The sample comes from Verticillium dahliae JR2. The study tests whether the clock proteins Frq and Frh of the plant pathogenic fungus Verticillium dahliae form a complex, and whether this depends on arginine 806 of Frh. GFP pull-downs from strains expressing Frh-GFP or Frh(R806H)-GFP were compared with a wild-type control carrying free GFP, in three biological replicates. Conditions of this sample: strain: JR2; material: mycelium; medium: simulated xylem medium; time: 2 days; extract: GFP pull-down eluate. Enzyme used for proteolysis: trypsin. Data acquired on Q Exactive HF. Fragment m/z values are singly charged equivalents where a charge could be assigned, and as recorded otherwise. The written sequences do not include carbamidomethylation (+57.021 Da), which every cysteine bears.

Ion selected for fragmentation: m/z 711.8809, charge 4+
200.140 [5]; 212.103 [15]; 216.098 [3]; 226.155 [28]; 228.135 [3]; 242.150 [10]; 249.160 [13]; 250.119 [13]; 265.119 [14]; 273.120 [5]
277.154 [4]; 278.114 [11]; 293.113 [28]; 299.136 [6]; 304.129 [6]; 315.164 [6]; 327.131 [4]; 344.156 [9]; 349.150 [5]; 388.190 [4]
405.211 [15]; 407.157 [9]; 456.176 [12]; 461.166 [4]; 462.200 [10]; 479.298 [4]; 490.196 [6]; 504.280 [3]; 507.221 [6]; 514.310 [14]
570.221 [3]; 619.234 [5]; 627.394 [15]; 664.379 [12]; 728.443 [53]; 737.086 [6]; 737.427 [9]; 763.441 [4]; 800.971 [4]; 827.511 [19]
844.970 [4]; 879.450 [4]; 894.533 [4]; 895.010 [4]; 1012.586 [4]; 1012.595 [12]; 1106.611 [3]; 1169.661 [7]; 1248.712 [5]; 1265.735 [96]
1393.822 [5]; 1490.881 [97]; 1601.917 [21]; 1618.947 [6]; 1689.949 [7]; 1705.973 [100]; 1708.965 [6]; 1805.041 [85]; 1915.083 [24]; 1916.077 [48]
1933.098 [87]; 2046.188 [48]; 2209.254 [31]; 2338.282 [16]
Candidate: ASANYEYIQVSQPKPGVGQVTLNRPK
How sure: 0.99
Not ruled out: none found
Elemental formula: C126H202N36O39
Monoisotopic mass: 2843.4930 Da
Precursor mass error: +0.5 ppm
Intensity explained: 92%
Bonds covered: 16 of 25
Order not fixed by the main ion series: A1-N4, P15-V17, G18-Q19, N23-K26
Assignments:
200.140 internal QV-CO
212.103 b3-H2O
216.098 internal SQ
226.155 y2-H2O
228.135 internal QV
242.150 internal IQ
249.160 internal YI-CO
250.119 internal NY-CO
265.119 internal YE-CO
273.120 internal SAN
277.154 internal YI
278.114 internal NY
293.113 internal YE
315.164 internal QVS
327.131 b4-NH3
344.156 b4
349.150 internal ANY
405.211 internal YIQ
407.157 internal NYE
456.176 internal YEY
479.298 internal PKPGV
490.196 b5-NH3
504.280 internal YIQV
507.221 b5
514.310 y4
570.221 internal NYEY
619.234 b6-NH3
627.394 y5
728.443 y6
737.086 y20+++
737.427 y14-NH3++
800.971 y15-H2O++
827.511 y7
844.970 y16-NH3++
1012.586 y9
1248.712 y12-NH3
1265.735 y12
1393.822 y13
1490.881 y14
1601.917 y15-NH3
1618.947 y15
1705.973 y16
1805.041 y17
1915.083 y18-H2O
1916.077 y18-NH3
1933.098 y18
2046.188 y19
2209.254 y20
2338.282 y21